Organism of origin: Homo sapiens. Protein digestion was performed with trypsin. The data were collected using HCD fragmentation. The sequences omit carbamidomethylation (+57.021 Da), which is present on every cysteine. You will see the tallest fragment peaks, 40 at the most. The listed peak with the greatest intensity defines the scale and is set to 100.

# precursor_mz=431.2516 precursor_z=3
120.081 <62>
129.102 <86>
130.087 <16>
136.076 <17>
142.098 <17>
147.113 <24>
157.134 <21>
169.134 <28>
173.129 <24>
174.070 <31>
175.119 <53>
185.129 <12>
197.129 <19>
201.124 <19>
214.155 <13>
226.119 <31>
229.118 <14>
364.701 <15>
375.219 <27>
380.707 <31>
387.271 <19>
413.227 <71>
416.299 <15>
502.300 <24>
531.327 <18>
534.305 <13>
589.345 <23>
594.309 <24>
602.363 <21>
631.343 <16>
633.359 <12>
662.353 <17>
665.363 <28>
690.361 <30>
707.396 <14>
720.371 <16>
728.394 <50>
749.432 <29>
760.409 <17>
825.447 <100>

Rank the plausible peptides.
PQLKPPEDIVR (99%)

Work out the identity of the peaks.
825.447: y7+
413.227: y7++
175.119: y1+
728.394: y6+
226.119: b2+
502.300: y4+
387.271: y3+
631.343: y5+
364.701: y6++

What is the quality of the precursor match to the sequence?
Referenced to the computed m/z of 431.2505, the error is +2.6 ppm.

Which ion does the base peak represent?
m/z 825.447 = y7+; the last 7 residues (PPEDIVR), charge 1+.

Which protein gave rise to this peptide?
Tight junction protein 1 (TJP1, Q07157), residues 1332 to 1342.